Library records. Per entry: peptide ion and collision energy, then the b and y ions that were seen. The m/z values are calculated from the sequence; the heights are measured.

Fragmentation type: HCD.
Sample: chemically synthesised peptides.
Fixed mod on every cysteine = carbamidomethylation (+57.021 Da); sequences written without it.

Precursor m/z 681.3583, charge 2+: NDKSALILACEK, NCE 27
[147.113,71] y1
[230.077,143] b2
[276.155,71] y2
[358.172,143] b3
[436.186,214] y3
[445.204,214] b4
[507.223,357] y4
[516.241,143] b5
[566.823,643] y10 2+
[620.307,500] y5
[624.337,214] y11 2+
[629.325,214] b6
[733.391,428] y6
[742.409,214] b7
[846.475,357] y7
[855.493,143] b8
[917.512,428] y8
[1004.544,1000] y9
[1132.639,71] y10

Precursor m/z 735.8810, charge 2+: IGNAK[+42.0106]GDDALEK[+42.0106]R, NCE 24
[171.113,20] b2
[175.119,70] y1
[285.156,130] b3
[345.224,140] y2
[356.193,200] b4
[474.267,170] y3
[526.298,280] b5
[558.288,90] y9 2+
[583.320,30] b6
[587.351,90] y4
[593.807,120] y10 2+
[650.828,170] y11 2+
[658.388,130] y5
[679.339,140] y12 2+
[698.347,50] b7
[773.415,130] y6
[813.374,50] b8
[884.411,30] b9
[888.442,120] y7
[945.464,1000] y8
[997.495,50] b10
[1115.569,390] y9
[1126.537,40] b11
[1186.606,140] y10
[1296.643,30] b12
[1300.649,20] y11
[1357.671,30] y12

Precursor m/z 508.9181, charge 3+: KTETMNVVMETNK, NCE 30
[147.113,90] y1
[261.156,100] y2
[311.647,40] y5 2+
[353.165,60] b6 2+
[359.193,30] b3
[361.181,20] y6 2+
[362.203,200] y3
[402.700,30] b7 2+
[460.240,130] b4
[491.246,250] y4
[591.281,180] b5
[622.286,1000] y5
[705.324,500] b6
[721.355,550] y6
[804.392,420] b7
[820.423,180] y7
[903.460,50] b8

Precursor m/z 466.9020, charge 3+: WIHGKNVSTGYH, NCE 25
[156.077,200] y1
[282.624,20] y5 2+
[300.171,80] b2
[319.140,20] y2
[368.698,40] b6 2+
[376.162,60] y3
[418.232,110] b7 2+
[437.230,90] b3
[453.227,30] y8 2+
[461.748,50] b8 2+
[477.209,140] y4
[481.738,180] y9 2+
[512.272,10] b9 2+
[550.268,1000] y10 2+
[564.241,300] y5
[606.810,130] y11 2+
[663.310,50] y6
[736.389,20] b6
[777.353,30] y7
[962.469,30] y9

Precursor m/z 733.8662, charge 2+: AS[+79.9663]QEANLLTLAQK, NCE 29
[147.113,250] y1
[275.171,280] y2
[346.208,610] y3
[459.293,370] y4
[560.340,880] y5
[614.848,40] y11 2+
[673.424,1000] y6
[786.508,480] y7
[900.551,860] y8
[971.588,1000] y9
[1100.631,510] y10